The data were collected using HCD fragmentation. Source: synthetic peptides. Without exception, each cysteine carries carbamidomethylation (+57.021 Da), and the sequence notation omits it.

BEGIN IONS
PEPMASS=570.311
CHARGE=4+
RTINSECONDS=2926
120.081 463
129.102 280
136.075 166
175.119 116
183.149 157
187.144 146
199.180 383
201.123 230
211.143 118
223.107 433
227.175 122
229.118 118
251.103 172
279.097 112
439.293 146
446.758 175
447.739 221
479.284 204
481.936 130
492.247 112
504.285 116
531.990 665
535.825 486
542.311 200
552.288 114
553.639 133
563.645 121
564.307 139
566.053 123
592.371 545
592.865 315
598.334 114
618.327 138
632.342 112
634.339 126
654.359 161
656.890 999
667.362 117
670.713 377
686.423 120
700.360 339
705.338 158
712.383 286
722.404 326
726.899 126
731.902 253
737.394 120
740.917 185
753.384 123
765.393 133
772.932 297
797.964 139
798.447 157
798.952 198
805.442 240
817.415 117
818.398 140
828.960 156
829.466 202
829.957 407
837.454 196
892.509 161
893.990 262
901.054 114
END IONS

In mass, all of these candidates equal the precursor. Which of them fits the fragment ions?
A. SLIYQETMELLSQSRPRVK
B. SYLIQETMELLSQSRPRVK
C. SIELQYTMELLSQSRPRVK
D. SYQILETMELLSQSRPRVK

D
Ion types: b and y; matched: 9 for A, 9 for B, 8 for C and 11 for D.

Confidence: almost certain, 99%
Ions assigned: 129.102: y1-H2O; 136.075: Y immonium; 223.107: a2; 251.103: b2; 479.284: y8^2+; 481.936: y12^3+; 492.247: b4; 535.825: y9^2+; 566.053: parent-NH3^4+; 592.371: y10^2+; 656.890: y11^2+; 722.404: y12^2+; 772.932: y13^2+; 817.415: b7-H2O; 818.398: b7-NH3; 837.454: y14^2+; 893.990: y15^2+